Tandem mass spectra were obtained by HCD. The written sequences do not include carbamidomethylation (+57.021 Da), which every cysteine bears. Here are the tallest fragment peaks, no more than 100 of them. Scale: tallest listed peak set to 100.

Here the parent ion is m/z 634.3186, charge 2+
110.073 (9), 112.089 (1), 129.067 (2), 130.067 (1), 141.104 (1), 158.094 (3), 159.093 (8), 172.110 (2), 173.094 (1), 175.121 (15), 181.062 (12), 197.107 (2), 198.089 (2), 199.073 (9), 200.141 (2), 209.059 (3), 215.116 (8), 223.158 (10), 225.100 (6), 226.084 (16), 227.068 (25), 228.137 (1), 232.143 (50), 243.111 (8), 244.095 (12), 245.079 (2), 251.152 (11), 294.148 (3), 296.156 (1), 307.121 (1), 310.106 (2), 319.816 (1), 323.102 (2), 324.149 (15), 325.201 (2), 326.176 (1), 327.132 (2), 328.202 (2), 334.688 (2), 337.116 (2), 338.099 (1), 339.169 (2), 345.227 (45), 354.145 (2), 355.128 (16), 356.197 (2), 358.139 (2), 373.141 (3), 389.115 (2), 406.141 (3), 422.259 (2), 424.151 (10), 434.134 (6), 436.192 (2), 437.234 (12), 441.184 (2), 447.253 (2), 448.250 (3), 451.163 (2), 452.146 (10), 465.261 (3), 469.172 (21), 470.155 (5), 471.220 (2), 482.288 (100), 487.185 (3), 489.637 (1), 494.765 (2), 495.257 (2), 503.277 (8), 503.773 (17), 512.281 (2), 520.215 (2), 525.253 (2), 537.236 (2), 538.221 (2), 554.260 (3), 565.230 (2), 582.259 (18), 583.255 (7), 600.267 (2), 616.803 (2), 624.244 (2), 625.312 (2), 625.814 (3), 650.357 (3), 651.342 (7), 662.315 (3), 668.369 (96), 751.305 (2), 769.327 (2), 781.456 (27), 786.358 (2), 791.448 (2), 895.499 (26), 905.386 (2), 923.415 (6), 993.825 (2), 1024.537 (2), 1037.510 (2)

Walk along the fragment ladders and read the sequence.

For the precursor at m/z 634.3186 in charge state 2+, the neutral mass is 1266.623 Da.

y ladder as read from the C-terminus, with water plus a proton (19.018) as the base:
y1 175.121: +156.103 = R
y2 232.143: +57.022 = G
y3 345.227: +113.084 = L/I
y4 482.288: +137.061 = H
y5 668.369: +186.081 = W
y6 781.456: +113.087 = L/I
y7 895.499: +114.043 = N
From the last y ion up to MH+: 372.13 = unidentified residues

b series from the N-terminal end, starting value H+ (1.007):
b2 245.079: +244.072 = tentatively D + E, or M(+15.99) + P, order unknown
b3 373.141: +128.062 = Q
b4 487.185: +114.044 = N
b5 600.267: +113.082 = L/I
b7 923.415: +323.148 = tentatively H + W, order unknown
From the last b ion to the whole peptide (MH+, less water): 326.20 = unidentified residues

Combined: [gap 244.072]QNLWHLGR. These steps give only the mass of each gap. L = Leu or Ile.

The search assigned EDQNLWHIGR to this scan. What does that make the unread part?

244.072 Da is ED, whose residues add up to 244.070.
Total: 1266.611 Da calculated, 1266.623 Da from the precursor.

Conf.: 99%
Fragment assignments: y1 (175.121) | y2 (232.143) | y3 (345.227) | y4 (482.288) | y5 (668.369) | y5 2+ (334.688) | y6 (781.456) | y7 (895.499) | y7 2+ (448.250) | y8 2+ (512.281) | b2 (245.079) | b3 (373.141) | b4 (487.185) | b5 (600.267) | b7 (923.415) | y1-NH3 (158.094) | y2-NH3 (215.116) | y3-NH3 (328.202) | y4-NH3 (465.261) | y5-NH3 (651.342) | y5-NH3 2+ (326.176) | y8-NH3 2+ (503.773) | b2-H2O (227.068) | b3-H2O (355.128) | b4-H2O (469.172) | b4-NH3 (470.155) | b5-H2O (582.259) | b6-NH3 (769.327) | p-H2O 2+ (625.312) | int(NL-CO) (200.141) | int(HI-CO) (223.158) | int(NL) (228.137) | int(QN) (243.111) | int(DQ) (244.095) | int(HI) (251.152) | int(WH-CO) (296.156) | int(WH) (324.149) | int(QNL) (356.197) | int(DQN) (358.139) | int(LWH) (437.234) | H immonium (110.073) | R-NH3 immonium (112.089) | W immonium (159.093) | p-H2O 2+ 13C (625.814)